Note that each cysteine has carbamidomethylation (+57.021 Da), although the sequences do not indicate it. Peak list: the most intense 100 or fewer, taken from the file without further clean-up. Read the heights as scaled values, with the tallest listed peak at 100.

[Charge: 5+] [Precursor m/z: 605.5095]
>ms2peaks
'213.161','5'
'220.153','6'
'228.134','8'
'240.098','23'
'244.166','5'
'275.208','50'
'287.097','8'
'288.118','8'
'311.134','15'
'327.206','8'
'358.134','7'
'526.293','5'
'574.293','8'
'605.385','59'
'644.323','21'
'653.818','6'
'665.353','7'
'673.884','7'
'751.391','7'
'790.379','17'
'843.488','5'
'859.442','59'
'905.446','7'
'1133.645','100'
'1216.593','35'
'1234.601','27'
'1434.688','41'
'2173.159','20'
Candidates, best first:
1. SIETHHTVLESAEAGDNVGFNLRGVDKK | 0.90
Intensity explained: 59% | Cleavages seen: 7 of 27 | Protein: Elongation factor 1-alpha (ef1a, A0A060HQ54) | Residues: 279-306 | Organism: Nitrososphaera viennensis
Annotated peaks: 213.161 -> int. VL | 228.134 -> int. NL | 275.208 -> y2 | 287.097 -> int. GDN | 288.118 -> int. ESA | 358.134 -> int. AGDN | 574.293 -> b10 2+ | 644.323 -> b12-H2O 2+ | 673.884 -> y12 2+ | 751.391 -> y14-NH3 2+ | 905.446 -> b8 | 1133.645 -> y10 | 1216.593 -> b11-H2O | 1234.601 -> b11 | 1434.688 -> b13

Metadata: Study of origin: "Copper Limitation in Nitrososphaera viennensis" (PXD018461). Material from Nitrososphaera viennensis EN76 was analysed. Sample details: strain: EN76; material: cells; treatment: copper limitation (TETA chelator); time: 13 days; extract: TRIzol protein extract. Digest: trypsin. Acquisition was done on Q Exactive Plus. Where isotope peaks gave a fragment's charge, it was converted to its singly charged m/z.